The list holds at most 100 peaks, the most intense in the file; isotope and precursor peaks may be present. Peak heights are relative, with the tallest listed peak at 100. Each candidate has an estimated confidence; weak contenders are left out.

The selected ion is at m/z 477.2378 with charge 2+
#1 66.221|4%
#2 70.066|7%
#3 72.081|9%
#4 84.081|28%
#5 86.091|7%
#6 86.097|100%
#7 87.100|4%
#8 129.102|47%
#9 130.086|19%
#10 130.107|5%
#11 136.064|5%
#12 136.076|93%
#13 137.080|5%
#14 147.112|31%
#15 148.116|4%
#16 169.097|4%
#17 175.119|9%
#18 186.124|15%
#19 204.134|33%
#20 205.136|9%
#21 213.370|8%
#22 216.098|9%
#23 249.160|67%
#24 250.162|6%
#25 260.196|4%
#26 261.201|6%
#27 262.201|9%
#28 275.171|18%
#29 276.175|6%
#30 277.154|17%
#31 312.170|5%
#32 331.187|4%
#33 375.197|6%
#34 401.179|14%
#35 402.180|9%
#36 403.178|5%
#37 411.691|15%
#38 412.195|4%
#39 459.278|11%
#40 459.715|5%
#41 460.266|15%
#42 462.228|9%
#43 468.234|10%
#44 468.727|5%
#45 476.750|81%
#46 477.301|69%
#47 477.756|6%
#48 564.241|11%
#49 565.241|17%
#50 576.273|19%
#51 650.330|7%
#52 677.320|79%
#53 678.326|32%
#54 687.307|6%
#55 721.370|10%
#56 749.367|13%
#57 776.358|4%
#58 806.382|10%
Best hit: LYTNSAER (prob. 98%)
PTMs: none; Chemical formula: C40H64N12O15; Calculated monoisotopic mass: 952.4614 Da; Precursor mass error: -0.4 ppm; Cleavages seen: 5 of 7
Fragment matches: 86.10 (L/I immonium), 87.10 (L/I immonium 13C), 136.08 (Y immonium), 137.08 (Y immonium 13C), 175.12 (y_1), 216.10 (internal-TN), 249.16 (a_2), 250.16 (a_2 13C), 277.15 (b_2), 375.20 (y_3), 411.69 (y_7-H2O^2), 412.20 (y_7-H2O^2 13C), 462.23 (y_4), 468.23 (precursor-H2O^2), 468.73 (precursor-NH3^2), 576.27 (y_5), 677.32 (y_6), 678.33 (y_6 13C)

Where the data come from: The origin of the sample is Maribacter sp. MAR_2009_72. Digestion: trypsin. The measurements used Q Exactive HF as the mass spectrometer and HCD for fragmentation.